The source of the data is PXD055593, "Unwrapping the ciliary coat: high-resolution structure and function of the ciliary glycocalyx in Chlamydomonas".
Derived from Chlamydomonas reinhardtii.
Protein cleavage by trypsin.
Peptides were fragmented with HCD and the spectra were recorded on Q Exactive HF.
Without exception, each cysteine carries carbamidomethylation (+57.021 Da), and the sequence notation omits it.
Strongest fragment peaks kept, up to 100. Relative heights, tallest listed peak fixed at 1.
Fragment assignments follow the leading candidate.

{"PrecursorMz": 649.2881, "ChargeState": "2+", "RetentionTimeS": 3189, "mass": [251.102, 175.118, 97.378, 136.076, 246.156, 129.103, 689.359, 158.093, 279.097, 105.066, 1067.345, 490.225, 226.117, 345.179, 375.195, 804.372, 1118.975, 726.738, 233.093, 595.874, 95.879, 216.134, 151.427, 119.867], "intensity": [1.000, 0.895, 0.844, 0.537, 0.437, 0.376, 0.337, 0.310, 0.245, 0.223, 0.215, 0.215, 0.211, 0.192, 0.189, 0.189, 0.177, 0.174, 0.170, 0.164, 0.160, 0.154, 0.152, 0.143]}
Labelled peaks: 175.118: y1 +R | 246.156: y2 +A | 375.195: y3 +E | 490.225: y4 +D | 689.359: y6 +KA | 345.179: y6^2+ | 804.372: y7 +D | 279.097: b2 +DY | 158.093: y1-NH3 | 251.102: a2 | 136.076: Y immonium
Assignment: DYSQDKADEAR
ID confidence: confident, 99%
Alternative assignments: none
Modified residues: none
Monoisotopic mass: 1296.5582 Da
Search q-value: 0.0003
Source protein: EF-hand domain-containing protein (CHLRE_10g466650v5, A8I1S7)
Taxon: Chlamydomonas reinhardtii
Precursor neutral mass: 1296.562 Da
Order taken from the database: D1-Y2, S3-Q4, K6-A7